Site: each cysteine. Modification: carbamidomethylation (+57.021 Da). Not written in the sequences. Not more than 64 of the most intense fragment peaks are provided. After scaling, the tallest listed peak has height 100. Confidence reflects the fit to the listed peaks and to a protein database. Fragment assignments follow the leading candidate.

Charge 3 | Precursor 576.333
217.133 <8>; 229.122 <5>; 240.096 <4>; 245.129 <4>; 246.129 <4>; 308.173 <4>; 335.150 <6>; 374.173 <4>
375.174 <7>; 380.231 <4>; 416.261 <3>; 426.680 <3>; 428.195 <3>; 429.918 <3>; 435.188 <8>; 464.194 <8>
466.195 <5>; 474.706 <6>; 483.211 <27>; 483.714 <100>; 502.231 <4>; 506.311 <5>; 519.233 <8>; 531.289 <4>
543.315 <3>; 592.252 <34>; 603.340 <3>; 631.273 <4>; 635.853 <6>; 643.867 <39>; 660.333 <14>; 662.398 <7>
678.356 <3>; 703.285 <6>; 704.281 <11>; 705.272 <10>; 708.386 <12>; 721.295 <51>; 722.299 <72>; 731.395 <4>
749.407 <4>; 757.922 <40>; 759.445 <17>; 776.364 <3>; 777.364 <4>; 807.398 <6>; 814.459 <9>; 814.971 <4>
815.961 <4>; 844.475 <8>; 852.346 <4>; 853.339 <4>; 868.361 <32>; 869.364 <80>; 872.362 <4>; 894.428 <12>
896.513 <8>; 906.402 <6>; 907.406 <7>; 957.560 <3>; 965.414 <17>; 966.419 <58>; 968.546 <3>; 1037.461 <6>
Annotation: y4 506.31; y6 662.40; y7^2 380.23; y8 896.51; y11^2 643.87; y12^2 708.39; y13^2 757.92; b8 968.55; y13-NH3^2 749.41; b7-NH3 814.46
Best candidate: IVVEPHRHPGVFIAR, secure, 99%
Modified residues: none
Cleavages seen: 7 of 14
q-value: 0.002
Neutral mass: 1725.977 Da
Probable co-eluting peptide: GHLIQEIVDK/2 at m/z 576.33, with b3 308.17; y5 603.34; b6 678.36; y6 731.40; y7 844.48; y8 957.56

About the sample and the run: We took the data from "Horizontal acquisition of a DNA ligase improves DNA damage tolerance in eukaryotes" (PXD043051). Organism of origin: Adineta vaga. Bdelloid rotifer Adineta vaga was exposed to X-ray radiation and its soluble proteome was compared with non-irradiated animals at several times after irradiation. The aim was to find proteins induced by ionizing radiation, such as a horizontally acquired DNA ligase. Sample conditions: material: whole animal soluble protein extract. Digested with trypsin. The experiment used timsTOF Pro as its mass spectrometer.